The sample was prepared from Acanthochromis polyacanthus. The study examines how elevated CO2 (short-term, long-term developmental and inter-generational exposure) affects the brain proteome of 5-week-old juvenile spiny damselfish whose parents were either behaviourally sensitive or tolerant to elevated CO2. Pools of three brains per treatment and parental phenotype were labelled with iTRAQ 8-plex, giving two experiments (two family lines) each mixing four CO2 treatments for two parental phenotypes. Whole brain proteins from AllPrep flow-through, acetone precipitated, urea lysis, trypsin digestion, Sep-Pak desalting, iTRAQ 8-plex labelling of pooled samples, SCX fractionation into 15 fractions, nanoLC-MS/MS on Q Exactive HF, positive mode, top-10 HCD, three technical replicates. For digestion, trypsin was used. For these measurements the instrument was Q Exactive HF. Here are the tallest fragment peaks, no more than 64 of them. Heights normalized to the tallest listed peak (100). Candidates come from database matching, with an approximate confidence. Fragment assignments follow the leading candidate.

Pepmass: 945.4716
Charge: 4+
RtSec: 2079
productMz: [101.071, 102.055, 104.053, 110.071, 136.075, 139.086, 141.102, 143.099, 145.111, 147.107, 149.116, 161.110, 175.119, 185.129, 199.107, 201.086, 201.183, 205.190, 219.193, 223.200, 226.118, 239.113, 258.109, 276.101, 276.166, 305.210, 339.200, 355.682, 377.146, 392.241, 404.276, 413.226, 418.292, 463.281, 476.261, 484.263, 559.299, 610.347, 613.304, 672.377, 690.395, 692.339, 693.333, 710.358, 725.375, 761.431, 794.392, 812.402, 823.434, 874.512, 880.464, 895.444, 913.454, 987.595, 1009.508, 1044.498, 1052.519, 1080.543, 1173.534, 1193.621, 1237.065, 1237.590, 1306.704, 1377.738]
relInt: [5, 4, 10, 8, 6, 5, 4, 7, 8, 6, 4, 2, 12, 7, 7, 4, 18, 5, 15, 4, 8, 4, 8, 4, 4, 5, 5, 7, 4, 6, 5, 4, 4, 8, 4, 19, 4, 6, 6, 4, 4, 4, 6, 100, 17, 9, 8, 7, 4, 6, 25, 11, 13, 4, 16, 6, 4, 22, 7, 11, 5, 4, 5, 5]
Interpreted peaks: y1 at 175.119; y2 at 276.166; y3 at 413.226; y4 at 484.263; y5 at 613.304; y6 at 710.358; y6 2+ at 355.682; y7 at 823.434; y8 at 880.464; y9 at 1009.508; y10 at 1080.543; y11 at 1193.621; y12 at 1306.704; y13 at 1377.738; b1 at 392.241; b2 at 463.281; b3 at 610.347; b4 at 725.375; b5 at 812.402; b6 at 913.454; b7 at 1044.498; b8 at 1173.534; b19 2+ at 1237.065; y6-H2O at 692.339; y6-NH3 at 693.333; b5-H2O at 794.392; b6-H2O at 895.444; int(IA) at 185.129; int(AE) at 201.086; int(PQ) at 226.118; int(HT) at 239.113; int(AEG) at 258.109; int(M[Oxidation]Q) at 276.101; int(PQI) at 339.200; int(TM[Oxidation]Q) at 377.146; int(PQIH) at 476.261; int(PQIHTI) at 690.395; imm(Q) at 101.071; imm(E) at 102.055; imm(M) at 104.053; imm(H) at 110.071; imm(Y) at 136.075; whole tag at 305.210
Call: [iTRAQ8plex]-SAFDSTMETM[Oxidation]QYPQIHTIAIIAEGIPEAHTR
Probability: 0.98
Other contenders: none close
Theoretical neutral mass: 3777.8649 Da
Backbone bonds with an ion: 21 of 30
Species: Acanthochromis polyacanthus
Order not shown by the fragments: T9-I18